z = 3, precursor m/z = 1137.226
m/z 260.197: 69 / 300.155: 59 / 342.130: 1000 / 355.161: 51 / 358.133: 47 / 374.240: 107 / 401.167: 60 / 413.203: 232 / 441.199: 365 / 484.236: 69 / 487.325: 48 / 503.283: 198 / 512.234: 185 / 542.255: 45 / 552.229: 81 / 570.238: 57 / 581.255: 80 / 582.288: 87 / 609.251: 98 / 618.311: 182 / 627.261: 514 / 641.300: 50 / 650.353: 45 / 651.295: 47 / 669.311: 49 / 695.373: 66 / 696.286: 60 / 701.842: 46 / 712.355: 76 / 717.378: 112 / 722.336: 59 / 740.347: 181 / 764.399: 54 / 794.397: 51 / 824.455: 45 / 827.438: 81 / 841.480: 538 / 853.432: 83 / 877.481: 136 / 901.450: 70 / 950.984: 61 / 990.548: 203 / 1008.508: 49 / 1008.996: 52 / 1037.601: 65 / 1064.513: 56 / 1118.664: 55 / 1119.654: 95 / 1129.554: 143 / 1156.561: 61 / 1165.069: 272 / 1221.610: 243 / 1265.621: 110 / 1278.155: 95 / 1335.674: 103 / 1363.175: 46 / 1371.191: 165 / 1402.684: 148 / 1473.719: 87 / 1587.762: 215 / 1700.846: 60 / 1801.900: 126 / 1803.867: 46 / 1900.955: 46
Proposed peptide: EVPEDVADILANQDVTINAHQFC(cam)IVDENLK (confidence 99%)
Elemental formula: C147H233N39O52S
Intensity explained: 69%
Bond coverage: 20 of 29
Observed mass: 3408.656 Da
Order not shown by the fragments: E1-D5, N12-Q13, Q21-I24, L29-K30
Peak labels:
m/z 260.197: 69 [y2] / 300.155: 59 [internal ADI] / 342.130: 1000 [internal PED] / 355.161: 51 [?] / 358.133: 47 [internal NQD] / 374.240: 107 [y3] / 401.167: 60 [internal DVAD] / 413.203: 232 [?] / 441.199: 365 [internal VPED] / 484.236: 69 [?] / 487.325: 48 [?] / 503.283: 198 [y4] / 512.234: 185 [internal PEDVA] / 542.255: 45 [?] / 552.229: 81 [b5-H2O] / 570.238: 57 [b5] / 581.255: 80 [?] / 582.288: 87 [?] / 609.251: 98 [?] / 618.311: 182 [y5] / 627.261: 514 [internal PEDVAD] / 641.300: 50 [?] / 650.353: 45 [?] / 651.295: 47 [b6-H2O] / 669.311: 49 [b6] / 695.373: 66 [?] / 696.286: 60 [?] / 701.842: 46 [y11²⁺] / 712.355: 76 [a7] / 717.378: 112 [y6] / 722.336: 59 [b7-H2O] / 740.347: 181 [b7] / 764.399: 54 [?] / 794.397: 51 [?] / 824.455: 45 [?] / 827.438: 81 [?] / 841.480: 538 [?] / 853.432: 83 [?] / 877.481: 136 [?] / 901.450: 70 [y15²⁺] / 950.984: 61 [y16²⁺] / 990.548: 203 [?] / 1008.508: 49 [y17²⁺] / 1008.996: 52 [?] / 1037.601: 65 [?] / 1064.513: 56 [b20-NH3²⁺] / 1118.664: 55 [?] / 1119.654: 95 [?] / 1129.554: 143 [y19²⁺] / 1156.561: 61 [y20-NH3²⁺] / 1165.069: 272 [y20²⁺] / 1221.610: 243 [y21²⁺] / 1265.621: 110 [y10] / 1278.155: 95 [y22²⁺] / 1335.674: 103 [y23²⁺] / 1363.175: 46 [?] / 1371.191: 165 [y24²⁺] / 1402.684: 148 [y11] / 1473.719: 87 [y12] / 1587.762: 215 [y13] / 1700.846: 60 [y14] / 1801.900: 126 [y15] / 1803.867: 46 [?] / 1900.955: 46 [y16]

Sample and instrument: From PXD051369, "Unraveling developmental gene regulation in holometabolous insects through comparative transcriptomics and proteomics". Species: Bombyx mori. Sample conditions: material: whole animal; time: egg, freshly laid (white); stage: egg. The proteins underwent trypsin digestion. Fragment spectra were generated by HCD and measured on Orbitrap Exploris 480.